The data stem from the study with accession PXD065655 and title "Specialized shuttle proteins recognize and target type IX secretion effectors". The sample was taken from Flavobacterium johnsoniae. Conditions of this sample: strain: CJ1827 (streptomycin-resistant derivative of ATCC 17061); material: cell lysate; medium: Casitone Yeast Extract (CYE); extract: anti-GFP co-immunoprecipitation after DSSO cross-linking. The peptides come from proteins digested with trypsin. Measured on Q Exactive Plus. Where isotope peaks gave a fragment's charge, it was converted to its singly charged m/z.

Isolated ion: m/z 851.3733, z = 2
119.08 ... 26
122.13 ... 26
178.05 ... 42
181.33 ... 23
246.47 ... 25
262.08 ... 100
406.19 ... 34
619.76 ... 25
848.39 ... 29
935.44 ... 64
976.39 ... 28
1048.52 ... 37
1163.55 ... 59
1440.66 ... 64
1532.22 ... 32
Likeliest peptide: TC(cam)NYDLSQSNIDSGK, probable
Modifications: carbamidomethylation on C2 | Error: +0.5 ppm | Bond coverage: 5 of 14 | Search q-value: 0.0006 | Protein match: UvrABC system protein C (uvrC, A5FM03) | Protein positions: 152-166 | Taxon: Flavobacterium johnsoniae | Order not fixed by the main ion series: T1-C2, N3-Y4, S7-I11, D12-K15
Ions assigned:
y4 406.19
y9 935.44
y10 1048.52
y11 1163.55
y13 1440.66
b2 262.08